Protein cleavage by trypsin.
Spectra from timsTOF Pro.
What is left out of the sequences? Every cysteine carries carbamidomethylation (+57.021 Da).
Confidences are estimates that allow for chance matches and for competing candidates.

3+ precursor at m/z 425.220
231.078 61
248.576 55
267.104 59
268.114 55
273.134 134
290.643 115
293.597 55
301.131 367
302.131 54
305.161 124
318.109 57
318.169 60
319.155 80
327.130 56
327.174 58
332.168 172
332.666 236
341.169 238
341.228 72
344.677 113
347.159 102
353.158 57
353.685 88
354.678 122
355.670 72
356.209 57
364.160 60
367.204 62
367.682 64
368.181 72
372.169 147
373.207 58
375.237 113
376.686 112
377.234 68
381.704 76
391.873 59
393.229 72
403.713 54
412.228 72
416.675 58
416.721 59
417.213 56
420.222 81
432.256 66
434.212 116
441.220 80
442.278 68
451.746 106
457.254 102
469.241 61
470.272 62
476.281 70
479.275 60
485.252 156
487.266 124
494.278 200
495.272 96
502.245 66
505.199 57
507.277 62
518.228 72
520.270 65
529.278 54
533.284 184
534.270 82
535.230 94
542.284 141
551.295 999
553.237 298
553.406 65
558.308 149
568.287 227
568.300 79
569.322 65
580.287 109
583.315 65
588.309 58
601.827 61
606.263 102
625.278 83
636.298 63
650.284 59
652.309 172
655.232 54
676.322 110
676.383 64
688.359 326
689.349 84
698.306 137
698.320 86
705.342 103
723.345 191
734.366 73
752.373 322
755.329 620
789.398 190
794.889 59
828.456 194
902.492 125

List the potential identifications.
HYALTHGTAFR
Est. probability: 0.99
Alternative assignments: n/a

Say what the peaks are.
a(2) 273.134, b(2) 301.131, y(2)-17 305.161, y(6)^2 344.677, b(3) 372.169, y(3) 393.229, b(8)^2 441.220, y(8)^2 451.746, b(4) 485.252, y(9)^2 487.266, y(4) 494.278, y(5)-18 533.284, y(5)-17 534.270, y(5) 551.295, b(5)-18 568.287, y(6) 688.359, b(6)-18 705.342, b(6) 723.345, y(7) 789.398, y(8) 902.492

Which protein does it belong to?
Metastasis-associated protein MTA3 (EDS130_LOCUS29130, A0A814T2Z2, Adineta ricciae), residues 452 to 462; the same sequence is also encoded elsewhere (other genes: 1).

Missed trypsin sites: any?
Zero missed sites.

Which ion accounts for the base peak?
m/z 551.295 is due to y(5), that is, the last 5 residues (GTAFR), charge 1+.